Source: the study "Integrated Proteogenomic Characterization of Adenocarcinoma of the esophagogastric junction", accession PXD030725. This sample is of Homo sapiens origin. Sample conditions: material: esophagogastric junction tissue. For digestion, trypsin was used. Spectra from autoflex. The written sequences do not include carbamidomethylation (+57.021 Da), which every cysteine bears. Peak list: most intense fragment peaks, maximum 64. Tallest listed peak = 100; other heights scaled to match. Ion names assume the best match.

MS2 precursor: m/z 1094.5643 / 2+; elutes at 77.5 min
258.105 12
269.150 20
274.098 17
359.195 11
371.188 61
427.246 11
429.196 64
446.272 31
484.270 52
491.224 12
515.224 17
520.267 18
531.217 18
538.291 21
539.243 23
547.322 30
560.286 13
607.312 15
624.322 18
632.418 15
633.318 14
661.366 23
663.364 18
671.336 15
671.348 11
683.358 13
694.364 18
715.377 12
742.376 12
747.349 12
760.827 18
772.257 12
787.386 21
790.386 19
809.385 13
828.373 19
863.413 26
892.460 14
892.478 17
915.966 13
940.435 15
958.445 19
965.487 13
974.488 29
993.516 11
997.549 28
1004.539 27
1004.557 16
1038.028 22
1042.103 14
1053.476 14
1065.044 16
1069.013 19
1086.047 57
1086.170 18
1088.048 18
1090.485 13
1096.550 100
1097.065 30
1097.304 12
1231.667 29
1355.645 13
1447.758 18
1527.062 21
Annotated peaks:
mz,ion
258.105,internal ADA
371.188,b3
429.196,internal ELAD
446.272,y3
484.270,b4
531.217,internal ENTW
538.291,b5-NH3
547.322,y4
661.366,y5
715.377,y12-H2O^2+
940.435,b9-NH3
965.487,y17-NH3^2+
1004.539,y8
1038.028,y18^2+
1053.476,b10-H2O
1086.047,prec-NH3^2+
1231.667,y10
1447.758,y12
Proposed peptides:
1) LQELADASENLLTENTWLK: 99%
Molecular formula: C96H154N24O34 | Calculated mass: 2187.1059 Da | Intensity explained: 38% | Order not fixed by the main ion series: Q2-E3, A5-A7, S8-E9, N10-L11, L12-E14, W17-K19